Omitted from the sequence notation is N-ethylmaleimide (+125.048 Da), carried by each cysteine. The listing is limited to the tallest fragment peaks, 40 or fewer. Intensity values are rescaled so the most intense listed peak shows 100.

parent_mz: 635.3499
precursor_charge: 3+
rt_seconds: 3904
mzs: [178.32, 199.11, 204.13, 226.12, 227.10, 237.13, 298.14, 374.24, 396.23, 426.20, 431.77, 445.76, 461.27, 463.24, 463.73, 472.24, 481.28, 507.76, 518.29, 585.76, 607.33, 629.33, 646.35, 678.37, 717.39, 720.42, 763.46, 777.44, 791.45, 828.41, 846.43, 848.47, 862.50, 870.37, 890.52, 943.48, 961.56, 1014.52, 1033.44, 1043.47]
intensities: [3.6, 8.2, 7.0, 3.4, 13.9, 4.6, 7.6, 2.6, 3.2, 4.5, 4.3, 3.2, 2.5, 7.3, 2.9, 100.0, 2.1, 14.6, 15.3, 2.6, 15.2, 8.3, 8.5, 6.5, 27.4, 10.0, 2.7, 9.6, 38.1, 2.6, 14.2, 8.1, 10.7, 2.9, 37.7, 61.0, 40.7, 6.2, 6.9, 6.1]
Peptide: LAWHVLAVAPEAQGSGIGK [strong]; else LAWHVLAVAPEAQGTGVGK [very weak]
Molecular formula: C87H138N24O24
Calculated mass: 1903.0316 Da
Precursor mass error: -1.9 ppm
Matched intensity: 87%
Protein: Acyl-CoA N-acyltransferase (FGENESH: predicted gene_3.40, A0A0K3CA32)
Observed mass: 1903.028 Da
Residues whose order the peaks leave open: L1-V5, G16-I17, G18-K19
Ions assigned for the first candidate: int. PE-CO 199.11, y_2 204.13, int. PE 227.10, int. HV 237.13, int. APE 298.14, y_4 374.24, b_7(2+) 396.23, int. PEAQ 426.20, b_8(2+) 445.76, y_5 461.27, y_10-H2O(2+) 463.24, y_10-NH3(2+) 463.73, y_10(2+) 472.24, b_9(2+) 481.28, y_11(2+) 507.76, y_6 518.29, b_5 607.33, y_7-NH3 629.33, y_7 646.35, y_8 717.39, b_6 720.42, a_7 763.46, b_7 791.45, y_9 846.43, b_8 890.52, y_10 943.48, b_9 961.56, y_11 1014.52

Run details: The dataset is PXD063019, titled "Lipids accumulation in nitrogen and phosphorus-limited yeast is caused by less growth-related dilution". The study's record names Yarrowia lipolytica and Rhodotorula toruloides. Experimental condition: strain: IFO0880; material: cells; method: label-free data-dependent acquisition, Orbitrap Fusion Lumos. Enzymatic digestion was performed using trypsin. Fragmentation was done with HCD.